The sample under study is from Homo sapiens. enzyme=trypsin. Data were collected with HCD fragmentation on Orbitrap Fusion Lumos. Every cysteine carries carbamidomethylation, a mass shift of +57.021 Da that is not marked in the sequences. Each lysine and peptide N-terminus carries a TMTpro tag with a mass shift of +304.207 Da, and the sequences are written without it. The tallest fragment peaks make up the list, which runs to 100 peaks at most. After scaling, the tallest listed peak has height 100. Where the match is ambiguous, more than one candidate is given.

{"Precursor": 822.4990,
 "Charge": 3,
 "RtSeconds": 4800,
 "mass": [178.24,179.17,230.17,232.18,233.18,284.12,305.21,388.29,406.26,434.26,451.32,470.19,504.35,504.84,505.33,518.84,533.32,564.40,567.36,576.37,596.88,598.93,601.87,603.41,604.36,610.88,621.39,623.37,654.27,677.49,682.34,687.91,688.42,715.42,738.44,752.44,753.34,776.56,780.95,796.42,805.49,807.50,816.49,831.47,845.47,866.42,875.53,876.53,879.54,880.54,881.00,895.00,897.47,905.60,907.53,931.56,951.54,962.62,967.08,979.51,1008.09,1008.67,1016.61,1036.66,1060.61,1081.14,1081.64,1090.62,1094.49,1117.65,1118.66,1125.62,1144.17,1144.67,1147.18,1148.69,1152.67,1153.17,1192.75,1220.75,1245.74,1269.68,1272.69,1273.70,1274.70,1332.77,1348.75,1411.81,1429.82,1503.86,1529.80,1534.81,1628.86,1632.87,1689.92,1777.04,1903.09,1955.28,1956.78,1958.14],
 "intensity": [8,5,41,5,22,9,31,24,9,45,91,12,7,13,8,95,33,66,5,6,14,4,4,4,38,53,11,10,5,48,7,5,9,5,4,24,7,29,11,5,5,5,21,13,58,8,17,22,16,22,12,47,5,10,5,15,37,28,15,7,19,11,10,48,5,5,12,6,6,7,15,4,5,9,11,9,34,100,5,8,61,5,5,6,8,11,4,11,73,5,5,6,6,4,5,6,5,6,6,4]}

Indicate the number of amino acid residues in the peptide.
15 amino acid residues.

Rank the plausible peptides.
EVAKPSPGEGEVLLK [very high]

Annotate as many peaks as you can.
- int PGE, 284.12
- cleaved tag, 305.21
- a1, 406.26
- b1, 434.26
- y1, 451.32
- int PGEGE, 470.19
- int AK, 504.35
- a2, 505.33
- b4²⁺, 518.84
- b2, 533.32
- y2, 564.40
- b5²⁺, 567.36
- a3, 576.37
- b6-H2O²⁺, 601.87
- int VAK, 603.41
- b3, 604.36
- b6²⁺, 610.88
- y9²⁺, 623.37
- y3, 677.49
- b8²⁺, 687.91
- b8²⁺ 13C, 688.42
- y11²⁺, 715.42
- b9²⁺, 752.44
- y4, 776.56
- b10²⁺, 780.95
- prec-H2O³⁺, 816.49
- b11²⁺, 845.47
- b12²⁺, 895.00
- y5, 905.60
- y12²⁺, 931.56
- b13²⁺, 951.54
- y6, 962.62
- y13²⁺, 967.08
- b14²⁺, 1008.09
- a4, 1008.67
- y14²⁺, 1016.61
- b4, 1036.66
- y8, 1148.69
- a6, 1192.75
- b6, 1220.75
- y9, 1245.74
- y10, 1332.77
- y11-H2O, 1411.81
- y11, 1429.82
- b9, 1503.86
- b11, 1689.92

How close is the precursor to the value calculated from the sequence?
The expected m/z is 822.4980, making the error +1.2 ppm.

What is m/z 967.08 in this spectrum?
For m/z 967.08, the assignment is y13²⁺: the last 13 residues (AKPSPGEGEVLLK), charge 2+.